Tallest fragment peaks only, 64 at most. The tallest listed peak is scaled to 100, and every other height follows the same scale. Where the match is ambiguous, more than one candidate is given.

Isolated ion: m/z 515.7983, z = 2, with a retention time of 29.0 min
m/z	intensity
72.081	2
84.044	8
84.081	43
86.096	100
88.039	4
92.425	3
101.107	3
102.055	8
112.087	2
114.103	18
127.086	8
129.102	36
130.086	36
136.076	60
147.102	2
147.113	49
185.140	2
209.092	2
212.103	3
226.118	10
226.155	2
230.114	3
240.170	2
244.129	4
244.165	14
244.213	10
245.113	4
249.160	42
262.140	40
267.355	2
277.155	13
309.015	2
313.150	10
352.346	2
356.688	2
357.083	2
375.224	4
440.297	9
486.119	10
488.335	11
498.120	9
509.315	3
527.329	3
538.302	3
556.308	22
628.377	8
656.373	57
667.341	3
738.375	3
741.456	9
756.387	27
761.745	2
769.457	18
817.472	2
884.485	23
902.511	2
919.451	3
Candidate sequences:
#1 [+57.0215]-RIISEIDK, leaning, 80%
#2 another sequence or form, doubtful, 20%
Precursor neutral mass: 1029.582 Da
Peaks accounted for: 84.04 imm E-18 | 84.08 imm K-17 | 86.10 imm L/I | 88.04 imm D | 101.11 imm K | 102.06 imm E | 112.09 imm R-17 | 129.10 y1-18 | 130.09 y1-17 | 147.11 y1 | 244.13 y2-18 | 245.11 y2-17 | 262.14 y2 | 375.22 y3 | 440.30 b3 | 509.32 b4-18 | 527.33 b4 | 628.38 a5 | 656.37 b5 | 769.46 b6 | 817.47 y7 | 884.49 b7

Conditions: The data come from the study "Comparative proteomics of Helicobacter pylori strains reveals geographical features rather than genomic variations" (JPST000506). The sample: organism: Helicobacter pylori. The digesting enzyme was trypsin.